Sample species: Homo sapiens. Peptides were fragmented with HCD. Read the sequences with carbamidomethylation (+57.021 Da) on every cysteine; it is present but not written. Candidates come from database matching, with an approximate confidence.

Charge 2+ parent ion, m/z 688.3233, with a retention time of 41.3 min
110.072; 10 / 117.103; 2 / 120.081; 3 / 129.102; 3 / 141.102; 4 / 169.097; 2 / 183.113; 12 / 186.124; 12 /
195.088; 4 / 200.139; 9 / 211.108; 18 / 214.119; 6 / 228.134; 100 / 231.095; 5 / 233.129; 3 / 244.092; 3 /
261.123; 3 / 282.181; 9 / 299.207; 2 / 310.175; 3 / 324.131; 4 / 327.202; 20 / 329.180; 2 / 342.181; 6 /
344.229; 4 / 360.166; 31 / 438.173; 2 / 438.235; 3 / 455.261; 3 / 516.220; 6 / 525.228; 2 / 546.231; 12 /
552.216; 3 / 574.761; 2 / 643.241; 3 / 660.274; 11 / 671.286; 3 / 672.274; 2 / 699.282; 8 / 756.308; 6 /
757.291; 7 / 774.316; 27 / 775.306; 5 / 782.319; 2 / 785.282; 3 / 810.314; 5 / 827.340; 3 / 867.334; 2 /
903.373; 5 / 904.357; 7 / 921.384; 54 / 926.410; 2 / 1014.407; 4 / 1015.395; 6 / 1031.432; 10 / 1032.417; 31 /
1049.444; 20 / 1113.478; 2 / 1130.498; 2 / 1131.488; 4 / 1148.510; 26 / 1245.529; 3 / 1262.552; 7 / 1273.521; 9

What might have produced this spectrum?
INVQFNNGEHGF 0.99

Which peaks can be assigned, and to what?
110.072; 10 immonium H / 117.103; 2 none / 120.081; 3 immonium F / 129.102; 3 none / 141.102; 4 none / 169.097; 2 none / 183.113; 12 none / 186.124; 12 internal-NV-CO /
195.088; 4 internal-HG / 200.139; 9 a2 / 211.108; 18 b2-NH3 / 214.119; 6 internal-NV / 228.134; 100 b2 / 231.095; 5 none / 233.129; 3 none / 244.092; 3 none /
261.123; 3 none / 282.181; 9 none / 299.207; 2 a3 / 310.175; 3 b3-NH3 / 324.131; 4 internal-GEH / 327.202; 20 b3 / 329.180; 2 none / 342.181; 6 none /
344.229; 4 none / 360.166; 31 y3 / 438.173; 2 internal-NGEH / 438.235; 3 b4-NH3 / 455.261; 3 b4 / 516.220; 6 y9-H2O^2 / 525.228; 2 y9^2 / 546.231; 12 y5 /
552.216; 3 none / 574.761; 2 y10^2 / 643.241; 3 y6-NH3 / 660.274; 11 y6 / 671.286; 3 none / 672.274; 2 none / 699.282; 8 none / 756.308; 6 y7-H2O /
757.291; 7 y7-NH3 / 774.316; 27 y7 / 775.306; 5 none / 782.319; 2 none / 785.282; 3 none / 810.314; 5 none / 827.340; 3 none / 867.334; 2 none /
903.373; 5 y8-H2O / 904.357; 7 y8-NH3 / 921.384; 54 y8 / 926.410; 2 none / 1014.407; 4 none / 1015.395; 6 none / 1031.432; 10 y9-H2O / 1032.417; 31 y9-NH3 /
1049.444; 20 y9 / 1113.478; 2 none / 1130.498; 2 y10-H2O / 1131.488; 4 y10-NH3 / 1148.510; 26 y10 / 1245.529; 3 y11-NH3 / 1262.552; 7 y11 / 1273.521; 9 none

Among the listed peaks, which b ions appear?
b2, b3 and b4.

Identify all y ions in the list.
y3, y5, y6, y7, y8, y9, y10 and y11.

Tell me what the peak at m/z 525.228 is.
m/z 525.228 = y9^2; the last 9 residues (QFNNGEHGF), charge 2+.